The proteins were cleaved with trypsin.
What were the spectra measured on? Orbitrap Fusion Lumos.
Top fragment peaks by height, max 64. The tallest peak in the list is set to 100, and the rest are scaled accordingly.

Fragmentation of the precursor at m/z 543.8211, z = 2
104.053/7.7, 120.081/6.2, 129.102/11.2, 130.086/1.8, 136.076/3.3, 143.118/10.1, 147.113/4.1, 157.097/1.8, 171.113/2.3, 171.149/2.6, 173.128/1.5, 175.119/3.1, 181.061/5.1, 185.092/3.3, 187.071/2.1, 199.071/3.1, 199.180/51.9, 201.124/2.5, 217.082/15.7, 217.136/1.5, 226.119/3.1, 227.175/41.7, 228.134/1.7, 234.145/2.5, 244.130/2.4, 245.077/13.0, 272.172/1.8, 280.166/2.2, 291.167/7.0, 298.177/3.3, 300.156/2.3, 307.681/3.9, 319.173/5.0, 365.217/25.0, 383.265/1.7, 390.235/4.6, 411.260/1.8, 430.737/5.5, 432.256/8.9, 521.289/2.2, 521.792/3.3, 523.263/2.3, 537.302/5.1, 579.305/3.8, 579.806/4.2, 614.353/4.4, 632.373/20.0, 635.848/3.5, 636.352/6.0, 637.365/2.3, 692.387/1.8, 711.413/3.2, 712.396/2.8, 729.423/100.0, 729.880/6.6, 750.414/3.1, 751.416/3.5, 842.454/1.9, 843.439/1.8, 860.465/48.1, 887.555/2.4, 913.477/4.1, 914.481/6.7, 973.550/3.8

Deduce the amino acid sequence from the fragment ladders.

The 2+ precursor at m/z 543.8211 corresponds to a neutral mass of 1085.628 Da.

Start at 19.018 (water plus a proton) and follow the y series from the C-terminus:
y1 175.119: +156.101 = R
y3 319.173: +144.054 = a gap (could be G + S, in either order)
y4 432.256: +113.083 = L/I
y6 632.373: +200.117 = a gap (could be L/I + S, or T + V, in either order)
y7 729.423: +97.050 = P
y8 860.465: +131.042 = M
y9 973.550: +113.085 = L/I
Between the last y ion and the whole peptide (MH+): 113.08 = L/I

Sequence with mass gaps: LLMP<200.117>L<144.054>R. L is written for L/I.

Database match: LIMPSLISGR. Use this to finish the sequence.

- SL: calculated 200.116, observed 200.117
- SG: calculated 144.053, observed 144.054
The whole peptide comes to 1085.627 Da, against 1085.628 measured.

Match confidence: 99%
Fragment ions:
m/z 729.423: y(7)
m/z 199.180: a(2)
m/z 860.465: y(8)
m/z 227.175: b(2)
m/z 365.217: y(7)++
m/z 632.373: y(6)
m/z 432.256: y(4)
m/z 104.053: M immonium
m/z 430.737: y(8)++
m/z 319.173: y(3)
m/z 973.550: y(9)
m/z 298.177: internal PSL
m/z 185.092: internal PS
m/z 711.413: y(7)-H2O
m/z 175.119: y(1)
m/z 712.396: y(7)-NH3
m/z 201.124: internal SL
m/z 280.166: internal PSL-H2O
m/z 842.454: y(8)-H2O
m/z 411.260: internal PSLI
m/z 157.097: internal PS-CO
m/z 843.439: y(8)-NH3
m/z 173.128: internal SL-CO